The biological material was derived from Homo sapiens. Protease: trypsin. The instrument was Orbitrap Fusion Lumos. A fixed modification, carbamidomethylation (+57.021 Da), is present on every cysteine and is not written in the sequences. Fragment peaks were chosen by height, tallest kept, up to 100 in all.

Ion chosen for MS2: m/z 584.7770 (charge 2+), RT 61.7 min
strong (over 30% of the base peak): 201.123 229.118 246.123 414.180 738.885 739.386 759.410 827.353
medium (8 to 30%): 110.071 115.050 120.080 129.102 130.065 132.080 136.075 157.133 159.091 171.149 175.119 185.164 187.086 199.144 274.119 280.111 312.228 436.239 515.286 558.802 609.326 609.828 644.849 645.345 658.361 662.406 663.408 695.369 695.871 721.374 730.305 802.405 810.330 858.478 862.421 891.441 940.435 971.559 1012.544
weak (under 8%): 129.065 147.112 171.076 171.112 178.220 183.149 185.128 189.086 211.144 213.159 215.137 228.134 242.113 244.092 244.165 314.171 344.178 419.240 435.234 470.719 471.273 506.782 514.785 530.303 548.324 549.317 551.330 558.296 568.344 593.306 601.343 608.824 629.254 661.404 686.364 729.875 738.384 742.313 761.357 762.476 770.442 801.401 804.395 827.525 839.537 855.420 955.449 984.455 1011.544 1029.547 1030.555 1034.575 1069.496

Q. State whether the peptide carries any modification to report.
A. Nope.

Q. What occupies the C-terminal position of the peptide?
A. Arginine (R)

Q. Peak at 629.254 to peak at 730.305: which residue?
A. The interval measures 101.051 and matches threonine (T), residue mass 101.048.

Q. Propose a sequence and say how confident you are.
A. VELPTCMYR
Certainty: 99%

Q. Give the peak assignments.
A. 136.075 [Y immonium], 175.119 [y1], 201.123 [a2], 229.118 [b2], 414.180 [y6++], 470.719 [y7++], 629.254 [y4], 730.305 [y5], 810.330 [y6-NH3], 827.353 [y6], 940.435 [y7]

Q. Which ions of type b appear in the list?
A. b2.

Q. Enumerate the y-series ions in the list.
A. y1, y4, y5, y6 and y7.

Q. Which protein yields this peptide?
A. Aminoacyl tRNA synthase complex-interacting multifunctional protein 2 (AIMP2, Q13155), residues 18 to 26.